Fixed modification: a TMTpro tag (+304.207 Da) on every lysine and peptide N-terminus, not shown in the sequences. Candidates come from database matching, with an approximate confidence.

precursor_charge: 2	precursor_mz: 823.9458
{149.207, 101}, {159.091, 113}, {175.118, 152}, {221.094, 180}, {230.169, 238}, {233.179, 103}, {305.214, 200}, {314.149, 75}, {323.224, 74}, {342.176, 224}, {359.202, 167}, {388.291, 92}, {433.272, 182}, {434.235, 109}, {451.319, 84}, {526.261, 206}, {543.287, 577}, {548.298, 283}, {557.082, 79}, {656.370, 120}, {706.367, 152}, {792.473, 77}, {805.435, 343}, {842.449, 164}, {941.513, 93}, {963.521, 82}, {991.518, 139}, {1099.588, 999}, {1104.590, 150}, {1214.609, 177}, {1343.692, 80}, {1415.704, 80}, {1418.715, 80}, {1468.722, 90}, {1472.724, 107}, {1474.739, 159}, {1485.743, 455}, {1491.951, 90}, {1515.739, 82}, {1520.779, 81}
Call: QDGTVWIPSPSR (confidence 0.99)
Mass error: +1.3 ppm; Explained intensity: 64%; Cleavages seen: 8 of 11; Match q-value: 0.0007; Precursor neutral mass: 1645.877 Da; Order not fixed by the main ion series: G3-T4, P8-S9, P10-S11
Peak labels: y10 at 1099.59 | y5 at 543.29 | b5 at 805.44 | b2 at 548.30 | y3-NH3 at 342.18 | y5-NH3 at 526.26 | tag ion at 305.21 | b1 at 433.27 | y11 at 1214.61 | y3 at 359.20 | y7 at 842.45 | b4 at 706.37 | y1 at 175.12 | b7 at 1104.59 | b6 at 991.52 | y6 at 656.37 | immonium W at 159.09 | y8 at 941.51 | a6 at 963.52

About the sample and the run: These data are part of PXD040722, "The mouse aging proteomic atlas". Species of origin: Mus musculus. Conditions of this sample: strain: C57BL/6J; genotype: wild type; mixed in run: ages 6, 15, 24 and 30 months. Digested with trypsin. Instrument: Orbitrap Fusion Lumos.